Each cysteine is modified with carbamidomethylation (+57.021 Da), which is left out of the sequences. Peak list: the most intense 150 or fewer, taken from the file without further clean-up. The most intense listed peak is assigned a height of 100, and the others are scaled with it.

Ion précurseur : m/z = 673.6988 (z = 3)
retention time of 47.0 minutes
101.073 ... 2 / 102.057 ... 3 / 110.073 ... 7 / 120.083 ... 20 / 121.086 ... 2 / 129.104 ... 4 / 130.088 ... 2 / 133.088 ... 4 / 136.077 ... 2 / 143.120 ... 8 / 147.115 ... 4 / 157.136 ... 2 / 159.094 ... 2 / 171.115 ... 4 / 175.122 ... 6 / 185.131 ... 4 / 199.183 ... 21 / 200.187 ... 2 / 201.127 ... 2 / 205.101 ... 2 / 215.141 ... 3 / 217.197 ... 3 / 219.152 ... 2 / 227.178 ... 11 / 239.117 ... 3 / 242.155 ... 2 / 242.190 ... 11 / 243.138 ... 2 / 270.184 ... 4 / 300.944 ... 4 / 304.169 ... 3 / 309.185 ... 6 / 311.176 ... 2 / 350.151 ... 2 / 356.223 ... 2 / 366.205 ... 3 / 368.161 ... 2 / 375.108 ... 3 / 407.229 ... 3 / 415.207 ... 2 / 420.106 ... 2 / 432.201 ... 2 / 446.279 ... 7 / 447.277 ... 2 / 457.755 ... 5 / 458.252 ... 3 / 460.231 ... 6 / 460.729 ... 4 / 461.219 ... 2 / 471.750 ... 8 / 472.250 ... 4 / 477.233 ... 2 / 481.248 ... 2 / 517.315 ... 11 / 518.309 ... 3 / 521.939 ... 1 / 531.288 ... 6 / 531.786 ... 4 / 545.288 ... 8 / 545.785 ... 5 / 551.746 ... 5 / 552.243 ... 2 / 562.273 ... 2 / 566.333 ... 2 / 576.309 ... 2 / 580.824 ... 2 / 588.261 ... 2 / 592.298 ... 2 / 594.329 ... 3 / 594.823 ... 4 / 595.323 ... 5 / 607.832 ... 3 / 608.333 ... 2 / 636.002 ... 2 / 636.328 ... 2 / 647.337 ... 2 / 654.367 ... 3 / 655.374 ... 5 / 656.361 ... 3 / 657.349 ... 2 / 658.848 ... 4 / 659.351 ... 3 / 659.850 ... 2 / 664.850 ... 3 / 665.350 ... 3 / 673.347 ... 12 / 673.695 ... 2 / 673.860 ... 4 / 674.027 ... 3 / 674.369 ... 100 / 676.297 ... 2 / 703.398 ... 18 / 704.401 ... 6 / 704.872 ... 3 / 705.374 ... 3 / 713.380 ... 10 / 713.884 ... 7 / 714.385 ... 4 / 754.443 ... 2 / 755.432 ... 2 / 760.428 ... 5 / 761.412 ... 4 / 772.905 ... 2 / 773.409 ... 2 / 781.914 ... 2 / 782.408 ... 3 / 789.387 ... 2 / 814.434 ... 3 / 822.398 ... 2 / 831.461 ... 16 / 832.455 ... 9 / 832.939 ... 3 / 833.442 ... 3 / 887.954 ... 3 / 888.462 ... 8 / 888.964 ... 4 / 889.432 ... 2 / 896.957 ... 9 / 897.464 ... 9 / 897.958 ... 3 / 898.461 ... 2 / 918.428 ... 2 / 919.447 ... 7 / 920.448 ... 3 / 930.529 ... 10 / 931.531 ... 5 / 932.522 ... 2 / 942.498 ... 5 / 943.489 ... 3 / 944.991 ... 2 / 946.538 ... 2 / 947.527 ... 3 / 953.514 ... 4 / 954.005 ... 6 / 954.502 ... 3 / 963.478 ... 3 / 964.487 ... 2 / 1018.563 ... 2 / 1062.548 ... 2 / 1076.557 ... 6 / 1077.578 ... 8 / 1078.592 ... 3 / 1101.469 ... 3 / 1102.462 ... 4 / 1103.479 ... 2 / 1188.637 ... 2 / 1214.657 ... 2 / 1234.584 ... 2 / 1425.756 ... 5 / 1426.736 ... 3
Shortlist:
* ILETHPNHFVQWASLAR: 0.99
PTMs: none; Explained intensity: 46%; Measured neutral mass: 2018.075 Da
Marked peaks: 101.073 = imm. Q, 102.057 = imm. E, 110.073 = imm. H, 120.083 = imm. F, 121.086 = imm. F M+1, 157.136 = internal LA-CO, 159.094 = imm. W, 175.122 = y1, 185.131 = internal LA, 199.183 = a2, 200.187 = a2 M+1, 201.127 = internal SL, 215.141 = internal LE-CO, 227.178 = b2, 239.117 = internal TH, 243.138 = internal LE, 350.151 = internal ETH-H2O, 356.223 = b3, 368.161 = internal ETH, 407.229 = y7-H2O++, 446.279 = y4, 471.750 = b8++, 472.250 = b8++ M+1, 481.248 = internal LETH, 517.315 = y5, 545.288 = b9++, 545.785 = b9++ M+1, 566.333 = a5, 594.329 = b5, 594.823 = b10++, 595.323 = b10++ M+1, 607.832 = y10++, 608.333 = y10++ M+1, 636.002 = y16+++, 658.848 = b11++, 659.351 = b11++ M+1, 659.850 = b11++ M+2, 664.850 = y11++, 665.350 = y11++ M+1, 673.695 = p+++, 674.027 = p+++ M+1, 703.398 = y6, 704.401 = y6 M+1, 704.872 = y12-NH3++, 705.374 = y12-NH3++ M+1, 713.380 = y12++, 713.884 = y12++ M+1, 714.385 = y12++ M+2, 772.905 = y13-H2O++, 773.409 = y13-H2O++ M+1, 781.914 = y13++, 814.434 = y7-NH3, 831.461 = y7, 887.954 = y15-H2O++, 896.957 = y15++, 897.464 = y15++ M+1, 897.958 = y15++ M+2, 898.461 = y15++ M+3, 930.529 = y8, 931.531 = y8 M+1, 942.498 = b8, 944.991 = y16-NH3++, 953.514 = y16++, 1188.637 = b10, 1214.657 = y10, 1425.756 = y12

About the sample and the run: Recorded for this sample: material: bacterial cells; medium: meat simulation medium; time: exponential growth phase. Cleaved with trypsin. Spectra were recorded on Q Exactive HF-X using HCD fragmentation.